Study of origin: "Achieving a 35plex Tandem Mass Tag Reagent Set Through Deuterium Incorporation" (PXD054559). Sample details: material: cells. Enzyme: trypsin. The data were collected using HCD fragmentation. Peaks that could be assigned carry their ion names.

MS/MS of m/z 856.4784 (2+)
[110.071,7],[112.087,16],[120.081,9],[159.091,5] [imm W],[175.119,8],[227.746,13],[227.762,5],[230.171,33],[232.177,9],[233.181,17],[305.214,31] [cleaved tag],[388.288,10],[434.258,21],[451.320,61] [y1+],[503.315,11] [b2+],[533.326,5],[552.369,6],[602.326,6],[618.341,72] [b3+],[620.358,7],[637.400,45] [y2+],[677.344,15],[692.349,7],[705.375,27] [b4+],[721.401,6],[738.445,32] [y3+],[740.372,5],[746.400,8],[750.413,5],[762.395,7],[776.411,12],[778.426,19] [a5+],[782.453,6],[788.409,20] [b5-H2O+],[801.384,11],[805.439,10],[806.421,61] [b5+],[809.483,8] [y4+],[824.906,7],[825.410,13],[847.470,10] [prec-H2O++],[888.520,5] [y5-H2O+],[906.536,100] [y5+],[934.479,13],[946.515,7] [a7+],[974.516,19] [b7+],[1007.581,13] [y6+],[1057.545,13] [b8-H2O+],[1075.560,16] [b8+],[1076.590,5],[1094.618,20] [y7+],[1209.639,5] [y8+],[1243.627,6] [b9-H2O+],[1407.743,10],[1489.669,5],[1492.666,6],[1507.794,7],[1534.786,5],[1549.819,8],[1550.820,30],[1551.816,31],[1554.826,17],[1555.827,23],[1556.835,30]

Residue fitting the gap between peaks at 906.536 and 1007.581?
Peak-to-peak difference 101.045; matches threonine (T), residue mass 101.048.

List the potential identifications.
(tmtpro)-PTDSTPATWK(tmtpro)
Chance of being right: 99%

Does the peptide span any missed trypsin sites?
It has none.

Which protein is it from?
H/ACA ribonucleoprotein complex subunit DKC1 (DKC1, O60832), residues 404 to 413.